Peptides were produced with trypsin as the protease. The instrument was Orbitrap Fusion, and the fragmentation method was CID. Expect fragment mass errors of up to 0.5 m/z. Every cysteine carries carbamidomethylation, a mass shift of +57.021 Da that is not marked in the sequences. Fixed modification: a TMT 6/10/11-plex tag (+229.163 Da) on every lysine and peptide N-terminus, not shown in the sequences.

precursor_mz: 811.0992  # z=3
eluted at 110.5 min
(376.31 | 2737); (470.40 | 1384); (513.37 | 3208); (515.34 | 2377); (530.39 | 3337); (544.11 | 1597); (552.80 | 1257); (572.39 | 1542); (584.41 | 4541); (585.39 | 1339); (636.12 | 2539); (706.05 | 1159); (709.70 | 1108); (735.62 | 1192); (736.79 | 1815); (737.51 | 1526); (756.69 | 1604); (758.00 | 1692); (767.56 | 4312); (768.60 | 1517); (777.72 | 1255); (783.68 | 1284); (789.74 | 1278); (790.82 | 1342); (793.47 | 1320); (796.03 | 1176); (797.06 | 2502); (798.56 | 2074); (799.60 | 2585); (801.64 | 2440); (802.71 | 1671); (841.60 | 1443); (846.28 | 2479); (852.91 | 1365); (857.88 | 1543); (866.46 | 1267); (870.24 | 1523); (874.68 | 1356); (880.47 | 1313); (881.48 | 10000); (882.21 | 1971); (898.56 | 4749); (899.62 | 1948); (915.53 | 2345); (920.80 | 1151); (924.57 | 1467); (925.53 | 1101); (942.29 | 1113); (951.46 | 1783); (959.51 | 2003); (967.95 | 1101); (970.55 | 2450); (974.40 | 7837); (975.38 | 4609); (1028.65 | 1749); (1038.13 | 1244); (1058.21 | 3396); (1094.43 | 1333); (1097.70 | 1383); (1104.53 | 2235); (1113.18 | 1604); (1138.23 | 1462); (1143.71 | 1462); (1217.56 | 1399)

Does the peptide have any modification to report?
No.

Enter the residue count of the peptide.
Residues: 20.

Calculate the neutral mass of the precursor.
Subtract 1.00728 from the m/z and multiply the result by 3: 2430.276 Da.

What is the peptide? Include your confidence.
SPTGPSNSFLANMGGTVAHK
ID confidence: 99%

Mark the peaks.
376.31 → y1
513.37 → y2
515.34 → b3
572.39 → b4
584.41 → y3
585.39 → y3 isotope
767.56 → b13^2
796.03 → b14^2
841.60 → y6
882.21 → y15^2
898.56 → y7
899.62 → y7 isotope
915.53 → b17-H2O^2
924.57 → b17^2
1028.65 → b19^2
1058.21 → y19^2
1104.53 → b9
1143.71 → y9